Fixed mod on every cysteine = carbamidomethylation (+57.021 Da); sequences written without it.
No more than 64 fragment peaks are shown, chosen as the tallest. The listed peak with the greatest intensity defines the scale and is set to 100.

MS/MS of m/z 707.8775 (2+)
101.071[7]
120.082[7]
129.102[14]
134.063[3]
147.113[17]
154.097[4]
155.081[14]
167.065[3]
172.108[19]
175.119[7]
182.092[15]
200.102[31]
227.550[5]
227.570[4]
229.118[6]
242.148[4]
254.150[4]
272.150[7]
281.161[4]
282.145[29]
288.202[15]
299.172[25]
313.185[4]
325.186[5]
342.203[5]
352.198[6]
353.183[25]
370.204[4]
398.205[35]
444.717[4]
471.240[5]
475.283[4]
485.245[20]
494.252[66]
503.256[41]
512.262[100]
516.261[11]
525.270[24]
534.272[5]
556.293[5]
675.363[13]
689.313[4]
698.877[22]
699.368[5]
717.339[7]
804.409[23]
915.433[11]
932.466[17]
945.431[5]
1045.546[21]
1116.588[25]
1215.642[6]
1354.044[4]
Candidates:
  QAVALQEAEQTVK (0.99)
Mods: none
Calculated mass: 1413.7464 Da
Precursor mass error: -4.2 ppm
Backbone bonds with an ion: 8 of 12
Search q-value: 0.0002
Protein's organism: Myxococcus xanthus
Explained peaks:
101.071[7] (a1)
120.082[7] (unknown)
129.102[14] (y1-H2O)
134.063[3] (unknown)
147.113[17] (y1)
154.097[4] (unknown)
155.081[14] (unknown)
167.065[3] (unknown)
172.108[19] (a2)
175.119[7] (unknown)
182.092[15] (b2-H2O)
200.102[31] (b2)
227.550[5] (unknown)
227.570[4] (unknown)
229.118[6] (unknown)
242.148[4] (int(LQ))
254.150[4] (unknown)
272.150[7] (unknown)
281.161[4] (b3-H2O)
282.145[29] (b3-NH3)
288.202[15] (unknown)
299.172[25] (b3)
313.185[4] (int(ALQ))
325.186[5] (unknown)
342.203[5] (unknown)
352.198[6] (b4-H2O)
353.183[25] (b4-NH3)
370.204[4] (b4)
398.205[35] (unknown)
444.717[4] (unknown)
471.240[5] (unknown)
475.283[4] (y4)
485.245[20] (unknown)
494.252[66] (unknown)
503.256[41] (unknown)
512.262[100] (unknown)
516.261[11] (unknown)
525.270[24] (unknown)
534.272[5] (unknown)
556.293[5] (unknown)
675.363[13] (y6)
689.313[4] (unknown)
698.877[22] (parent-H2O^2+)
699.368[5] (parent-NH3^2+)
717.339[7] (unknown)
804.409[23] (y7)
915.433[11] (y8-NH3)
932.466[17] (y8)
945.431[5] (unknown)
1045.546[21] (y9)
1116.588[25] (y10)
1215.642[6] (y11)
1354.044[4] (unknown)

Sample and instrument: The specimen is from Myxococcus xanthus DK 1622. Experimental condition: strain: DK1622 derivative. Proteins were cut into peptides with trypsin. Run on Q Exactive.